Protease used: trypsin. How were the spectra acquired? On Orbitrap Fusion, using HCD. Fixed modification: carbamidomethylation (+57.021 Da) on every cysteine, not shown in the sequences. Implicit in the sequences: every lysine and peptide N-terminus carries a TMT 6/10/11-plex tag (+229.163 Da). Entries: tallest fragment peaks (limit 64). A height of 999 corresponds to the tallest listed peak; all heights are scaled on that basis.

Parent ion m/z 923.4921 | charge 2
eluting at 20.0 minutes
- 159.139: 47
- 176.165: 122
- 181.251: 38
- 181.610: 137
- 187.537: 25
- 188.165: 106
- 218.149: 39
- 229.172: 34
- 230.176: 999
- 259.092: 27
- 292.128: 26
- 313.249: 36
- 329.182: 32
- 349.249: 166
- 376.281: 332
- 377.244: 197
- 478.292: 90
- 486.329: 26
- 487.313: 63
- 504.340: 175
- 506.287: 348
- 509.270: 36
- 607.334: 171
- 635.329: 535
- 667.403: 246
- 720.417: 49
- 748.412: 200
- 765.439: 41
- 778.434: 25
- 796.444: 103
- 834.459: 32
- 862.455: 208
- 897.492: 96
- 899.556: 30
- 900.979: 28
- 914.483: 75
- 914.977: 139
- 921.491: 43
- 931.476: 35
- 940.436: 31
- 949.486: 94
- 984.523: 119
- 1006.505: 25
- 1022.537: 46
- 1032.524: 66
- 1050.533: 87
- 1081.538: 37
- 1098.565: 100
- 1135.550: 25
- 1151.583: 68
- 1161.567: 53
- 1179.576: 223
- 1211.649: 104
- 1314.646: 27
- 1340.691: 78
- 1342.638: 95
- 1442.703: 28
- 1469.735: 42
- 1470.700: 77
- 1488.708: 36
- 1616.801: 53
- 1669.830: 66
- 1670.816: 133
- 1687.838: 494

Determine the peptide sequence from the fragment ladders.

The 2+ precursor ion, m/z 923.4921, has neutral mass 1844.970 Da.

y ions: C-terminus first, starting mass water plus a proton (19.018):
y1 376.281: +357.263 = K(+229.16)
y2 504.340: +128.059 = Q
y3 667.403: +163.063 = Y
y4 796.444: +129.041 = E
y5 897.492: +101.048 = T
y6 984.523: +87.031 = S
y7 1098.565: +114.042 = N
y8 1211.649: +113.084 = L/I
y9 1340.691: +129.042 = E
y10 1469.735: +129.044 = E
Intact peptide (MH+) less the final y ion: 376.24 = F with the terminal +229.16

Reading from the N-terminal end, the b series starts at a proton (1.007):
b1 377.244: +376.237 = F with the terminal +229.16
b2 506.287: +129.043 = E
b3 635.329: +129.042 = E
b4 748.412: +113.083 = L/I
b5 862.455: +114.043 = N
b6 949.486: +87.031 = S
b7 1050.533: +101.047 = T
b8 1179.576: +129.043 = E
b9 1342.638: +163.062 = Y
b10 1470.700: +128.062 = Q
Beyond the last b ion, up to the whole peptide (MH+, less water): 357.27 = K(+229.16)

We match the spectrum to FEELNSTEYQK, calculated mass 1844.956 Da. Note that the steps do not separate L from I.

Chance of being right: 0.99
Fragment ions: 259.092 = int EE | 292.128 = int YQ | 349.249 = a1 | 376.281 = y1 | 377.244 = b1 | 478.292 = a2 | 486.329 = y2-18 | 487.313 = y2-17 | 504.340 = y2 | 506.287 = b2 | 607.334 = a3 | 635.329 = b3 | 667.403 = y3 | 720.417 = a4 | 748.412 = b4 | 778.434 = y4-18 | 796.444 = y4 | 834.459 = a5 | 862.455 = b5 | 897.492 = y5 | 914.483 = prec-18^2+ | 914.977 = prec-17^2+ | 921.491 = a6 | 931.476 = b6-18 | 949.486 = b6 | 984.523 = y6 | 1022.537 = a7 | 1032.524 = b7-18 | 1050.533 = b7 | 1081.538 = y7-17 | 1098.565 = y7 | 1151.583 = a8 | 1161.567 = b8-18 | 1179.576 = b8 | 1211.649 = y8 | 1314.646 = a9 | 1340.691 = y9 | 1342.638 = b9 | 1442.703 = a10 | 1469.735 = y10 | 1470.700 = b10